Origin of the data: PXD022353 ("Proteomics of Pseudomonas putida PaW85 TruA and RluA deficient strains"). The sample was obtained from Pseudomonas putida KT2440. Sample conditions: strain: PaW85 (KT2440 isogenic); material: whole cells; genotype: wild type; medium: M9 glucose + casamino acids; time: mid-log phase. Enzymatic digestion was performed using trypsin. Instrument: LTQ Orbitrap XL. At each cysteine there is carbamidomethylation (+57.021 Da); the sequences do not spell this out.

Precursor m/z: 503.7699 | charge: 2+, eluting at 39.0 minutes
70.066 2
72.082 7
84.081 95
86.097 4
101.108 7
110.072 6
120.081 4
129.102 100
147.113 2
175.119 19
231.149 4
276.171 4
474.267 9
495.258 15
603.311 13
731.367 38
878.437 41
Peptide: KFQEVAER (confident, 99%)
PTMs: none | Precursor mass error: +0.9 ppm | Share of listed intensity explained: 68% | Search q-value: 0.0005 | From protein: Indole-3-glycerol phosphate synthase (trpC, Q88QR6)
Fragment annotation: 175.119 (y1); 474.267 (y4); 603.311 (y5); 731.367 (y6); 878.437 (y7); 276.171 (b2); 101.108 (a1); 495.258 (parent-NH3++); 72.082 (immonium V); 84.081 (immonium K-NH3); 120.081 (immonium F)